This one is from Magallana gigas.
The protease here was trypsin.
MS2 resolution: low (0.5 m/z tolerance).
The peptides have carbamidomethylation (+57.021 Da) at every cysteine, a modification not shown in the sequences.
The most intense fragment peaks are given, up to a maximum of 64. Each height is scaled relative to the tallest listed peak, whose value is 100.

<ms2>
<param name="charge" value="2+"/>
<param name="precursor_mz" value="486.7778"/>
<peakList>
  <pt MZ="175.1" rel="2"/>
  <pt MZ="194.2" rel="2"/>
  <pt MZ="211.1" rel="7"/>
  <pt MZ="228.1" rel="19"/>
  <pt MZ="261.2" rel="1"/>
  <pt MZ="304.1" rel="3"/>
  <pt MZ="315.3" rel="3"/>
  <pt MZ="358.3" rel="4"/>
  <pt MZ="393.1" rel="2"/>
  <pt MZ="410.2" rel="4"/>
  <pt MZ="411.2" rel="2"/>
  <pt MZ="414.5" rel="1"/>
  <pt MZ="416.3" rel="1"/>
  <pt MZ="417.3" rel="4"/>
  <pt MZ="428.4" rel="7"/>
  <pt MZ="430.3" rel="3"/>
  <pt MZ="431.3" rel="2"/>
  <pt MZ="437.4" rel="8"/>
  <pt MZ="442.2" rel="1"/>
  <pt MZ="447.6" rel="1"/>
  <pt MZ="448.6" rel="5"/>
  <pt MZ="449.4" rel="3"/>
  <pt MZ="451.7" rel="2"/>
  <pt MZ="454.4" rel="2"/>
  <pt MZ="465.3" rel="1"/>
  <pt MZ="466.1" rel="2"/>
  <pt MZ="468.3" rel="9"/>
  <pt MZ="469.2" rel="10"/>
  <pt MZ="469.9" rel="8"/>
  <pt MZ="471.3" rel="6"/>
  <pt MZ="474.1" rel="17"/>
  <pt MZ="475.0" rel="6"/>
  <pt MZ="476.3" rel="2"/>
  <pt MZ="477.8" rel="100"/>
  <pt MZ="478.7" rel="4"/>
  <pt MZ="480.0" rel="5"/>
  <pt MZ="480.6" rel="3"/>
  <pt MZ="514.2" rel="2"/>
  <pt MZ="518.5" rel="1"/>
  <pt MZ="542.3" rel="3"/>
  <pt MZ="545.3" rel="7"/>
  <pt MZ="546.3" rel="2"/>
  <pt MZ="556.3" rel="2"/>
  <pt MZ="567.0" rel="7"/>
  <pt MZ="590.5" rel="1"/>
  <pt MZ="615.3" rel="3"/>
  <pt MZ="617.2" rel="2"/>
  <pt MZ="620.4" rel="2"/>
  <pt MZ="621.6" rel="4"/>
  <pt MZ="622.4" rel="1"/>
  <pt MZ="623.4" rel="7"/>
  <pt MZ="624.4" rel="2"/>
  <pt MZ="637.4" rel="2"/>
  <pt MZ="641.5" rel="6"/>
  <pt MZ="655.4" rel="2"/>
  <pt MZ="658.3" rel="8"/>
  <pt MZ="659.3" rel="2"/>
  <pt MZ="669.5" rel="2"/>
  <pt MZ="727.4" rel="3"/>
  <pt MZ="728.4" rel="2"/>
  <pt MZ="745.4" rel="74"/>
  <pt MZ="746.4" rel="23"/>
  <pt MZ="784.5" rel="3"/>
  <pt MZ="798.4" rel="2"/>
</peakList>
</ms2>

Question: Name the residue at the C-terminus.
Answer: R, that is, arginine.

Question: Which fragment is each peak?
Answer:
175.1  y1
304.1  y2
417.3  y3
545.3  y4
658.3  y5
745.4  y6
437.4  y7²⁺
228.1  b2
315.3  b3
556.3  b5
669.5  b6
727.4  y6-H2O
211.1  b2-NH3
410.2  b4-H2O
477.8  prec-H2O²⁺
546.3  y4 iso1
659.3  y5 iso1
746.4  y6 iso1

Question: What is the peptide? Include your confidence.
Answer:
  VQSLQIER: very strong, 99%

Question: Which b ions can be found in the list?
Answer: b2, b3, b5 and b6.